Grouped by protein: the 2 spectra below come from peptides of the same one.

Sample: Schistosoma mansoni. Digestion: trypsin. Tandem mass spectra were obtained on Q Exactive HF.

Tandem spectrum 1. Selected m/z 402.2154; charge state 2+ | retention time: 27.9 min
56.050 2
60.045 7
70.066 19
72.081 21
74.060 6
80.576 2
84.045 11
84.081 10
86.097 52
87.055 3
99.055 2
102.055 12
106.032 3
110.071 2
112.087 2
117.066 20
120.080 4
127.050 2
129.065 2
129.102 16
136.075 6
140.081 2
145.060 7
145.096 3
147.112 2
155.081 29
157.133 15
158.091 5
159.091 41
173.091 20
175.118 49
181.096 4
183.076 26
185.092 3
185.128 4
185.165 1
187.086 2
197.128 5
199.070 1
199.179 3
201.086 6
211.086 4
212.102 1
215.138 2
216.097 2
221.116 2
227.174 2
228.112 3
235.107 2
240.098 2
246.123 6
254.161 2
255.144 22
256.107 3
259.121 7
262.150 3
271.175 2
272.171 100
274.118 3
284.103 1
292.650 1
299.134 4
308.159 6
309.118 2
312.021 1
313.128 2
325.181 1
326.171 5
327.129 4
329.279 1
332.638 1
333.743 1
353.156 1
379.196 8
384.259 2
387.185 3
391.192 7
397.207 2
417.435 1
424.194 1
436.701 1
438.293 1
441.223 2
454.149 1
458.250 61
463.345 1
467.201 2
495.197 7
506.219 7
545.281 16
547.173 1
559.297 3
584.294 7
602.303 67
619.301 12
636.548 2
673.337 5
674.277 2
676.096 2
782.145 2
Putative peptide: AILDESR
Certainty: fairly confident, 95%
Peak assignments: S immonium 60.05; E-H2O immonium 84.05; L/I immonium 86.10; E immonium 102.06; R-NH3 immonium 112.09; a2 157.13; y1-NH3 158.09; y1 175.12; b2 185.13; y2 262.15; y3 391.19; y4 506.22; y5 619.30
Another precursor seems to contribute: EAGSWPR, charge 2, m/z 401.69; its peaks: b2 201.09; y2 272.17; y3 458.25; y4 545.28; y5 602.30; y6 673.34

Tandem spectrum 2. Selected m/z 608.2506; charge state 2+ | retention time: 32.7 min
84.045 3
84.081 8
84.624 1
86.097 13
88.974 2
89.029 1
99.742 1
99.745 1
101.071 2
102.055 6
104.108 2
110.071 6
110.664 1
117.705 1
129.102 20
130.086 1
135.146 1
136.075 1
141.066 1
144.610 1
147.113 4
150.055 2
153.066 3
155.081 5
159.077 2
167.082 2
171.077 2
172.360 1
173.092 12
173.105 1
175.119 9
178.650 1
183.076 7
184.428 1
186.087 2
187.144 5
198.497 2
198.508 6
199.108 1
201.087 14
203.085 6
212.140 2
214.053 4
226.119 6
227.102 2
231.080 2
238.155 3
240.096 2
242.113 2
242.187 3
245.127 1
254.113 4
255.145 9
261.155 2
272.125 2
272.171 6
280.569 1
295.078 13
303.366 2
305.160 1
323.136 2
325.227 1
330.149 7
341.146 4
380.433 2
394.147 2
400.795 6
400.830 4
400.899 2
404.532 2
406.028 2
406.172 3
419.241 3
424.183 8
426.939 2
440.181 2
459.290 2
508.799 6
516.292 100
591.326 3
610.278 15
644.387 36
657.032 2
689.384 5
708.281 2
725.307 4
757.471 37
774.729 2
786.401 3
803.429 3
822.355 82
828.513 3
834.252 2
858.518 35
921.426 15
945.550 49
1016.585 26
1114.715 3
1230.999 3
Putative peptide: M(ox)M(ox)VPDC(cam)QFR
Certainty: confident, 99%
Peak assignments: Q-NH3 immonium 84.05; Q immonium 101.07; y1 175.12; b2-CH4SO 231.08; b2 295.08; y2-NH3 305.16; b3-CH4SO 330.15; b3 394.15; y4 610.28; y5-NH3 708.28; y5 725.31; y6 822.36; y7 921.43

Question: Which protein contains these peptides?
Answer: Tubulin-specific chaperone A (A0A3Q0KCZ4).

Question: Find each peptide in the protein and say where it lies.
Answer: AILDESR (55-61), MMVPDCQFR (62-70).

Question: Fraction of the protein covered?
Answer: 16 out of 109 residues (15%).